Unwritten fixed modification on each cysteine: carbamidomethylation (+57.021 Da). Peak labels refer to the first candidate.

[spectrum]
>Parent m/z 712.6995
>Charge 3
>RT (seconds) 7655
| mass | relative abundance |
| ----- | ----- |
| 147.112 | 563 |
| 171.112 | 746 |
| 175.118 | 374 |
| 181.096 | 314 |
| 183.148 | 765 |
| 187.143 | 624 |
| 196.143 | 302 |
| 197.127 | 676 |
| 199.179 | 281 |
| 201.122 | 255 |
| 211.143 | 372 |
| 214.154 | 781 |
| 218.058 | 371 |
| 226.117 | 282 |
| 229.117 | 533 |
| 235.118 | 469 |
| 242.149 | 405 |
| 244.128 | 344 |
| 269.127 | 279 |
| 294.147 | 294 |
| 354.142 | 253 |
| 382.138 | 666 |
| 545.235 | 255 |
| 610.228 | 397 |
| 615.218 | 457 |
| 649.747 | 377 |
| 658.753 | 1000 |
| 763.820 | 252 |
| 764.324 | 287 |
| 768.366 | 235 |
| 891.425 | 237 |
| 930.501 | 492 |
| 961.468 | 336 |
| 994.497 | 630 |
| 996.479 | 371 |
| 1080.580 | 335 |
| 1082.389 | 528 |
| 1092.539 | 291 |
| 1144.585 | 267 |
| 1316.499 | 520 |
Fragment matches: y1 147.112, a2 214.154, b2 242.149, y2 294.147, b7-H2O 768.366, y15++ 891.425, y8-CH4SO 930.501, y8 994.497, b9-H2O 996.479
Candidates, best first:
* QLLDCGVLDKPTFNQLM(ox)K	very likely, 90%
Chemical formula: C93H154N24O29S2
Monoisotopic mass: 2135.0755 Da
Precursor error: +0.5 ppm
Explained intensity: 23%
Cleavages seen: 5 of 17
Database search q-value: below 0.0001
Observed mass: 2135.077 Da

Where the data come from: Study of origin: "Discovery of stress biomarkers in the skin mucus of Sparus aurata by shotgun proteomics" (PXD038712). The sample analysed here came from Sparus aurata. The enzyme used for digestion was trypsin. Tandem mass spectra were obtained on Q Exactive.